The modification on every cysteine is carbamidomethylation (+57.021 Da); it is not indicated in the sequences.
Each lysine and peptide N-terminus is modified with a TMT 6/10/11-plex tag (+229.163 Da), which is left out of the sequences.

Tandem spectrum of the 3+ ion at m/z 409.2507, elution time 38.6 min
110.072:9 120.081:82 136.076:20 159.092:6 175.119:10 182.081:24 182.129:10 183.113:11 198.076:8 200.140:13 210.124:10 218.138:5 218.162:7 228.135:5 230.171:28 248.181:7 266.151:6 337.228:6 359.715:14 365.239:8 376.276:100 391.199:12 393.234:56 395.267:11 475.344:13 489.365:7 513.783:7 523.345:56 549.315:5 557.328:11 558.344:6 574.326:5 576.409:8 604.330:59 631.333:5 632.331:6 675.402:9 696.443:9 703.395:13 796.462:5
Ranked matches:
1) M[+15.9949]LGGVFK (85%)
Modified residues: oxidation on M1; Molecular formula: C51[13C]8H98N10[15N]2O13S; Calculated monoisotopic mass: 1224.7306 Da; Explained intensity: 51%; Backbone bonds with an ion: 3 of 6; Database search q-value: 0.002; Residues whose order the peaks leave open: M1-G4
Fragment matches: 120.081 immonium F, 228.135 internal-LGG, 230.171 intact tag, 376.276 y1, 523.345 y2, 604.330 b4, 675.402 a5, 703.395 b5

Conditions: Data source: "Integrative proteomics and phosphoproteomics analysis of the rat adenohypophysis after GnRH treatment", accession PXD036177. The sample analysed here came from Rattus norvegicus. Sample conditions: material: adenohypophysis; multiplexed conditions: negative control and GnRH (gonadorelin) treated. The proteins had been digested by trypsin. Spectra were acquired by HCD fragmentation; the instrument was Q Exactive HF.